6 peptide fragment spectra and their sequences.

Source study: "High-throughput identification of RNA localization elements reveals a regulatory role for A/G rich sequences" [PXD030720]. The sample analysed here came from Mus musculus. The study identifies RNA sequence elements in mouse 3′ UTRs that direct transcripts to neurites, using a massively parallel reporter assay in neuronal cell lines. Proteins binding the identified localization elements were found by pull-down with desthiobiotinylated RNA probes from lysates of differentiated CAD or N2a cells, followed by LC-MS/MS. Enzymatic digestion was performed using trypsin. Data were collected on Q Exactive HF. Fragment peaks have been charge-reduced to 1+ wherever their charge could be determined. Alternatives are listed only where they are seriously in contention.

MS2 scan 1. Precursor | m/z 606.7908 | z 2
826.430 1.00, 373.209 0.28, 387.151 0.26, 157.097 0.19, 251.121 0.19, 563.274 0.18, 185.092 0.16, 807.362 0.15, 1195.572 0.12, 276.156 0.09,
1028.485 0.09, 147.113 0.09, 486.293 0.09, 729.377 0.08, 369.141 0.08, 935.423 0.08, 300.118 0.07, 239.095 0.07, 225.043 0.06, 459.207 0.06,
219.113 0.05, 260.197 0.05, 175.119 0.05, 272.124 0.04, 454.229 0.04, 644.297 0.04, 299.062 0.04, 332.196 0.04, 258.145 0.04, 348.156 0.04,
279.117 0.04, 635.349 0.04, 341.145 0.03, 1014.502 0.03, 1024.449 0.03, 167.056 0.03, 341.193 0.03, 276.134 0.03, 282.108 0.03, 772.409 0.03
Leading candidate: SPSDPGGELPEK, secure
Mods: none
Elemental formula: C51H81N13O21
Share of listed intensity explained: 69%
Measured neutral mass: 1211.567 Da
Assignments:
mz,ion
826.430,y8
373.209,y3
387.151,b4
157.097,a2
563.274,y11++
185.092,b2
276.156,y2
1028.485,y10
147.113,y1
486.293,y4
729.377,y7
369.141,b4-H2O
300.118,int. PSD
272.124,b3
454.229,int. PGGEL
258.145,y2-H2O
341.145,int. PGGE
282.108,int. PSD-H2O

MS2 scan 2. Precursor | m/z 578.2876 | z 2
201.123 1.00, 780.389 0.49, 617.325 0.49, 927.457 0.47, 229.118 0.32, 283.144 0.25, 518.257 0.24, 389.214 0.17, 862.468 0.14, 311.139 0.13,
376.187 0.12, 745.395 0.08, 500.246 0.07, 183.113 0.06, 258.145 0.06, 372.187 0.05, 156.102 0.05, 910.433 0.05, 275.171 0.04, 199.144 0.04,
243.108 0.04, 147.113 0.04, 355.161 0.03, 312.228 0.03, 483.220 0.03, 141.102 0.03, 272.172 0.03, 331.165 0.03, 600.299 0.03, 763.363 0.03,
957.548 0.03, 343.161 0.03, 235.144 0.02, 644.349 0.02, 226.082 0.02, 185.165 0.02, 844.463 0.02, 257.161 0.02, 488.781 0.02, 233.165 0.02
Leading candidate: DIFYVENQK, secure
Mods: none
Elemental formula: C53H78N12O17
Share of listed intensity explained: 85%
Measured neutral mass: 1154.561 Da
Assignments:
mz,ion
201.123,a2
780.389,y6
617.325,y5
927.457,y7
229.118,b2
283.144,int. FY-CO
518.257,y4
389.214,y3
311.139,int. FY
376.187,b3
500.246,y4-H2O
258.145,y2-NH3
372.187,y3-NH3
910.433,y7-NH3
275.171,y2
243.108,int. NQ
147.113,y1
600.299,y5-NH3
763.363,y6-NH3
343.161,int. VEN
257.161,y2-H2O

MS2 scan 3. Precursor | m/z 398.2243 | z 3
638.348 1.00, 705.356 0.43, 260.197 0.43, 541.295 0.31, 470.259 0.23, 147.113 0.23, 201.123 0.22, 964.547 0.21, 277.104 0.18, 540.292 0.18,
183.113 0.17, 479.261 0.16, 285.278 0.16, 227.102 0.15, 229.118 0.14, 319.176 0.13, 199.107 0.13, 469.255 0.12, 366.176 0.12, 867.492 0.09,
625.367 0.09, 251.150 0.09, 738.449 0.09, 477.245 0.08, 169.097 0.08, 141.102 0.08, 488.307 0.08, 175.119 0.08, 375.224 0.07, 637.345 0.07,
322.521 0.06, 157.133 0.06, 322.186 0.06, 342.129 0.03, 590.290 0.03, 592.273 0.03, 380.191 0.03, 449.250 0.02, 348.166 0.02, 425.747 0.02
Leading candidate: LDPELHLDIK, secure
Mods: none
Elemental formula: C54H89N13O17
Share of listed intensity explained: 47%
Measured neutral mass: 1191.651 Da
Assignments:
mz,ion
705.356,b6
260.197,y2
147.113,y1
201.123,a2
964.547,y8
540.292,y9++
479.261,int. LHLD
229.118,b2
366.176,int. HLD
867.492,y7
625.367,y5
738.449,y6
477.245,int. PELH
488.307,y4
375.224,y3
322.521,y8+++ isotope
322.186,y8+++
342.129,int. DPE
380.191,int. ELH

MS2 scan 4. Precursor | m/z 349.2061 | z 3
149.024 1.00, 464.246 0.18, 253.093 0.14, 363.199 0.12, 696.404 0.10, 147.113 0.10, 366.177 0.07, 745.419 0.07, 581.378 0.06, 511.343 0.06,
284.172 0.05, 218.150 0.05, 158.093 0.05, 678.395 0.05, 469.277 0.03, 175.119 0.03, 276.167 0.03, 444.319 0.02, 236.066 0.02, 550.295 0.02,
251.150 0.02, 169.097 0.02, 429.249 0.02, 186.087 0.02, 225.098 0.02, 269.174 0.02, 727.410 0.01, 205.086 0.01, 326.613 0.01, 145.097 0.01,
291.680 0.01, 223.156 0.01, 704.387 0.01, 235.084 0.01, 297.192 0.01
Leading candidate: ATKPALTSTR, secure
Mods: none
Elemental formula: C44H80N14O15
Share of listed intensity explained: 22%
Measured neutral mass: 1044.596 Da
Assignments:
mz,ion
464.246,y4
363.199,y3
745.419,y7
158.093,y1-NH3
469.277,b5
175.119,y1
276.167,y2
727.410,y7-H2O
145.097,a2
297.192,int. KPA

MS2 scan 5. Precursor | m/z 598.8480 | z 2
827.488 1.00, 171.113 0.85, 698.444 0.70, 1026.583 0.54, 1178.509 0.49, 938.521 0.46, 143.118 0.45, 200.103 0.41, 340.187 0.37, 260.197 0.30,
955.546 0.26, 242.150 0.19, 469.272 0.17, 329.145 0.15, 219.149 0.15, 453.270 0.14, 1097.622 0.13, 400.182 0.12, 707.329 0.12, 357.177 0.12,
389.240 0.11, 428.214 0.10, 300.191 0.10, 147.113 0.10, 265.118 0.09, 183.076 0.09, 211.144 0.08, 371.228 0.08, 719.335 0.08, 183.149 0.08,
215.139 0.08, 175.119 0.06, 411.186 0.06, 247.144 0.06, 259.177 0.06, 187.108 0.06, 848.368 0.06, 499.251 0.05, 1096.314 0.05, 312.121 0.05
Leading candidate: VAAQEVPIEIK, secure
Mods: none
Elemental formula: C54H93N13O17
Share of listed intensity explained: 82%
Measured neutral mass: 1195.681 Da
Assignments:
mz,ion
827.488,y7
171.113,b2
698.444,y6
1026.583,y9
938.521,y8-NH3
143.118,a2
200.103,int. AQ
340.187,int. PIE
260.197,y2
955.546,y8
242.150,b3
469.272,y8-H2O++
329.145,int. AQE
453.270,int. PIEI
1097.622,y10
400.182,int. AAQE
357.177,int. QEV
389.240,y3
428.214,int. AQEV
300.191,y5++
147.113,y1
211.144,int. PI
371.228,y3-H2O
183.149,int. PI-CO
499.251,b5

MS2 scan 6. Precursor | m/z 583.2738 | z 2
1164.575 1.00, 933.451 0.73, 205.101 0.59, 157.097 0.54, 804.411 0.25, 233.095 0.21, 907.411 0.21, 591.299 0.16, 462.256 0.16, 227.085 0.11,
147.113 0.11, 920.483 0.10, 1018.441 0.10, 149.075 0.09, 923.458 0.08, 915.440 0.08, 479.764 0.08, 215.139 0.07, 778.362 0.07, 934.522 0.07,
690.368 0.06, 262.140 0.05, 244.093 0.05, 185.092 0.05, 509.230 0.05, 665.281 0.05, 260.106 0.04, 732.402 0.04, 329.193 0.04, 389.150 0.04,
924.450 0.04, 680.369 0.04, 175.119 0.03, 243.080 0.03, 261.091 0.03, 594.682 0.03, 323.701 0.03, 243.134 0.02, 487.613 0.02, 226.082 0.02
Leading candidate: TMENVESLDK, secure
Mods: none
Elemental formula: C47H80N12O20S
Share of listed intensity explained: 46%
Measured neutral mass: 1164.533 Da
Assignments:
mz,ion
933.451,y8
205.101,a2
804.411,y7
233.095,b2
591.299,y5
462.256,y4
147.113,y1
915.440,y8-H2O
690.368,y6
262.140,y2
244.093,int. EN
243.080,int. ME-H2O
261.091,int. ME
226.082,int. EN-H2O